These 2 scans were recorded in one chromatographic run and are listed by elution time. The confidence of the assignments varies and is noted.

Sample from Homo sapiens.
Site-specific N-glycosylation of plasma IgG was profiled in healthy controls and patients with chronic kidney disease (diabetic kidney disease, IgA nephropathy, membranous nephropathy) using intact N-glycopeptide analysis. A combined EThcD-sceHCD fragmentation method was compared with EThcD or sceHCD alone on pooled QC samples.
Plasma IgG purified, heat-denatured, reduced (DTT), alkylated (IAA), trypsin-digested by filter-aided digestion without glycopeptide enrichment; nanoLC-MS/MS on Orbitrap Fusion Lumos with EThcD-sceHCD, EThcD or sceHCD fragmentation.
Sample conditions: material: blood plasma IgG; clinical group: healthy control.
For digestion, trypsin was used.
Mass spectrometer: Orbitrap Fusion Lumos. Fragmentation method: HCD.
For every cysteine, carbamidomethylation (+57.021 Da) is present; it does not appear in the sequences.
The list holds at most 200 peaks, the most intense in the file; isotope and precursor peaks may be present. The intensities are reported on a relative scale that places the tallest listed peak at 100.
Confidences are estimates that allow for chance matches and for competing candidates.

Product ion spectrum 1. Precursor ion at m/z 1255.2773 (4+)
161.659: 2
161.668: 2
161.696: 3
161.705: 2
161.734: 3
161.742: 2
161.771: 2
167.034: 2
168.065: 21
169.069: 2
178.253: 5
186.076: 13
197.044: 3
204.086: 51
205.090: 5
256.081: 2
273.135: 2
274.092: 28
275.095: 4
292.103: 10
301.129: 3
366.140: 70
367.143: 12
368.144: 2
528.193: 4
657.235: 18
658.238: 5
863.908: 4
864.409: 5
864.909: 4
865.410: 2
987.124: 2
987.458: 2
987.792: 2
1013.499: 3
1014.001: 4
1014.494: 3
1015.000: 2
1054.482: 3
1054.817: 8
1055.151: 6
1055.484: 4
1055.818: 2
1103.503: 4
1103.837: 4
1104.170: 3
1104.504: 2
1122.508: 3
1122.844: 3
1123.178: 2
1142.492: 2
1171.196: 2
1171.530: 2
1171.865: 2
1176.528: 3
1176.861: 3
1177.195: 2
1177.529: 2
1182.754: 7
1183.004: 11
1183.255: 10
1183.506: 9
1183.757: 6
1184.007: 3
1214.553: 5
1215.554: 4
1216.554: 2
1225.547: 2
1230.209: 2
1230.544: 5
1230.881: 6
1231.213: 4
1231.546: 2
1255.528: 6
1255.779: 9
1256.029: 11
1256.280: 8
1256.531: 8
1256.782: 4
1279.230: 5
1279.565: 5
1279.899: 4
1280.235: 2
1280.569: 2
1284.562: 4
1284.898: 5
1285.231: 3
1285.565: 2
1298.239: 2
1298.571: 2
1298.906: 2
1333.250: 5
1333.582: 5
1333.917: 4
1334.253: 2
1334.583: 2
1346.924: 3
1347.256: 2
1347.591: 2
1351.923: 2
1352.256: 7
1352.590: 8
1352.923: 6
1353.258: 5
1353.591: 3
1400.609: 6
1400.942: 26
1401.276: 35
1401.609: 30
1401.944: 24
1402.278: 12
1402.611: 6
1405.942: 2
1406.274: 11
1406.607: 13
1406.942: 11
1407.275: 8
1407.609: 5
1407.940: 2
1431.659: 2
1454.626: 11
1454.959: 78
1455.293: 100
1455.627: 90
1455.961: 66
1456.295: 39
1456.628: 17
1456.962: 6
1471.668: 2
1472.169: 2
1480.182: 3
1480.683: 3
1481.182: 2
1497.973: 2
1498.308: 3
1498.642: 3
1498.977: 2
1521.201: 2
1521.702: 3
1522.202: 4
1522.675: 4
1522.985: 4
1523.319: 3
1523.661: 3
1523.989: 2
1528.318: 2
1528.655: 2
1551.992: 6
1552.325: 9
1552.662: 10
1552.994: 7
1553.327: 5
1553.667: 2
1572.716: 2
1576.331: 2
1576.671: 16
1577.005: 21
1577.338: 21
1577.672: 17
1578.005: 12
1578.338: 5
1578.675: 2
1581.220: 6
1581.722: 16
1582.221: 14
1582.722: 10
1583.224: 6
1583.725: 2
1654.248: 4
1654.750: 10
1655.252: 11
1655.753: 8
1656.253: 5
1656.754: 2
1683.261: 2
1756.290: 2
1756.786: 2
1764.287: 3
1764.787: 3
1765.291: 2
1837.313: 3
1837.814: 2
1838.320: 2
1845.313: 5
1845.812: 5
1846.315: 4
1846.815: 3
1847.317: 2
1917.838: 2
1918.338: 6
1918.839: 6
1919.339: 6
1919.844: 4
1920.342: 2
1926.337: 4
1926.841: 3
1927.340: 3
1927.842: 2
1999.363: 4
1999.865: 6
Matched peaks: nothing assigned
Candidate sequences: none found

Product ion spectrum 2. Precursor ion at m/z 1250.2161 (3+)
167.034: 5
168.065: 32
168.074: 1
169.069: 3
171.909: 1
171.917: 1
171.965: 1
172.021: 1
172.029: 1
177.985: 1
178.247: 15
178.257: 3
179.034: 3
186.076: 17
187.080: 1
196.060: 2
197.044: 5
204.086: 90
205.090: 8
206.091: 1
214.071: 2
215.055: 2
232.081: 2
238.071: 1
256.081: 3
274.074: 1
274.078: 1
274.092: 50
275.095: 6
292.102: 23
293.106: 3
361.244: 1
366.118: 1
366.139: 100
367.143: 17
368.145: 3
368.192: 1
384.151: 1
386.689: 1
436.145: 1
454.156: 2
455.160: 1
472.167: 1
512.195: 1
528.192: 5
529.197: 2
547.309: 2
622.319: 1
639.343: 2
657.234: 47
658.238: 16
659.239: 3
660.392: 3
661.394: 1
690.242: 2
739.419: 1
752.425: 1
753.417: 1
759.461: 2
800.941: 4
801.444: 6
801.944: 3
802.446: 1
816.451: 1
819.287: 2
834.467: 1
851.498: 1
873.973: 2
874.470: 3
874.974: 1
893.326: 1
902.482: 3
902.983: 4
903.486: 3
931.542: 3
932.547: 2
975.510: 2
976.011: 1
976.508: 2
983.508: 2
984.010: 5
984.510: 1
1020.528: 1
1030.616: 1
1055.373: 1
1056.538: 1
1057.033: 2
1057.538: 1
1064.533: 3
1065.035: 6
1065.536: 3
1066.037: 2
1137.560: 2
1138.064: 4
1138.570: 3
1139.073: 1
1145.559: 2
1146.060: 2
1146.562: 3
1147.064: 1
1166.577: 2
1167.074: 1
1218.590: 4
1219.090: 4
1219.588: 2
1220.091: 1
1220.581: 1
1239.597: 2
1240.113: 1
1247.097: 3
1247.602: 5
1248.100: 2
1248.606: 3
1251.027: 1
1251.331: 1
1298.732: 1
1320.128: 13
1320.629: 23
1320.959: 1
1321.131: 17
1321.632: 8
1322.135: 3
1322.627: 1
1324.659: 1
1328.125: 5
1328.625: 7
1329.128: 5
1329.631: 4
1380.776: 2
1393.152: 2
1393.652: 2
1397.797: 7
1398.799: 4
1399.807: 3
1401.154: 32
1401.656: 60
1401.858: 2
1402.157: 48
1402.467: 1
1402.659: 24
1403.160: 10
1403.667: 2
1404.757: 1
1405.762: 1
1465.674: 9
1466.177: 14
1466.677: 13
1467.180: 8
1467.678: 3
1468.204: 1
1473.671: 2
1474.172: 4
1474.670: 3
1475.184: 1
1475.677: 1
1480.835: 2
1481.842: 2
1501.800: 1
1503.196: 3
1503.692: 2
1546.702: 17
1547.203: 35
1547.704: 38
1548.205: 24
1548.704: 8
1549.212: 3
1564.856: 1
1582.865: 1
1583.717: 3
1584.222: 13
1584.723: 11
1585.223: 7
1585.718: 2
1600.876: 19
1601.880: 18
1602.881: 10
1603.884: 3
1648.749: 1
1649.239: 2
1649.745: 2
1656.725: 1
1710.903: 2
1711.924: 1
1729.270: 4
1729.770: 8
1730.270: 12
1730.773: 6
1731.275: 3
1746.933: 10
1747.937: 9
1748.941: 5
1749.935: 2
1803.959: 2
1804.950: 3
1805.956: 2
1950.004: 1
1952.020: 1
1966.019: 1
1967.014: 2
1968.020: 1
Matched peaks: y5 (547.309), y6 +L (660.392), y7 +V (759.461), y9 +TA (931.542), y10 +V (1030.616), b4 (368.192), b7 +VTA (639.343), b7-17 (622.319), HexNAc-2H2O oxonium (168.065), HexNAc-H2O oxonium (186.076), HexNAc oxonium (204.086), NeuAc-H2O oxonium (274.092), NeuAc oxonium (292.102), HexHexNAc oxonium (366.139), HexHexNAcFuc oxonium (512.195), Hex2HexNAc oxonium (528.192), HexHexNAcNeuAc oxonium (657.234), Y1(2+) (800.941), Y1+Fuc(2+) (873.973), Y2(2+) (902.482), Y2+Fuc(2+) (975.510), Y3(2+) (983.508), Y4(2+) (1064.533), Y5(2+) (1145.559), Y0 (1397.797), Y1 (1600.876), Y1+Fuc (1746.933), Y2 (1803.959), Y2+Fuc (1950.004), Y3 (1966.019), HexNAc-2H2O oxonium isotope (169.069), HexNAc-H2O oxonium isotope (187.080), HexNAc oxonium isotope (205.090), HexNAc oxonium 2nd isotope (206.091), NeuAc-H2O oxonium isotope (275.095), NeuAc oxonium isotope (293.106), HexHexNAc oxonium isotope (367.143), HexHexNAc oxonium 2nd isotope (368.145), Hex2HexNAc oxonium isotope (529.197), HexHexNAcNeuAc oxonium isotope (658.238), HexHexNAcNeuAc oxonium 2nd isotope (659.239), y6 isotope (661.394), Y1(2+) isotope (801.444), Y1(2+) 2nd isotope (801.944), Y1(2+) 3rd isotope (802.446), Y1+Fuc(2+) isotope (874.470), Y1+Fuc(2+) 2nd isotope (874.974), Y2(2+) isotope (902.983), Y2(2+) 2nd isotope (903.486), y9 isotope (932.547), Y2+Fuc(2+) isotope (976.011), Y2+Fuc(2+) 2nd isotope (976.508), Y3(2+) isotope (984.010), Y3(2+) 2nd isotope (984.510), Y4(2+) isotope (1065.035), Y4(2+) 2nd isotope (1065.536), Y4(2+) 3rd isotope (1066.037), Y5(2+) isotope (1146.060), Y5(2+) 2nd isotope (1146.562), Y5(2+) 3rd isotope (1147.064), Y0 isotope (1398.799), Y0 2nd isotope (1399.807), Y1 isotope (1601.880), Y1 2nd isotope (1602.881), Y1 3rd isotope (1603.884), Y1+Fuc isotope (1747.937), Y1+Fuc 2nd isotope (1748.941), Y1+Fuc 3rd isotope (1749.935), Y2 isotope (1804.950), Y2 2nd isotope (1805.956), Y3 isotope (1967.014), Y3 2nd isotope (1968.020)
Candidate sequences:
  VPGN[+2350.8304]VTAVLGETLK | 0.90
Theoretical neutral mass: 3747.6229 Da
Error: +0.9 ppm
Bond coverage: 5 of 13
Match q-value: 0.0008
Protein's organism: Homo sapiens
Stretches of unproven order: V1-N4, T6-A7, G10-K14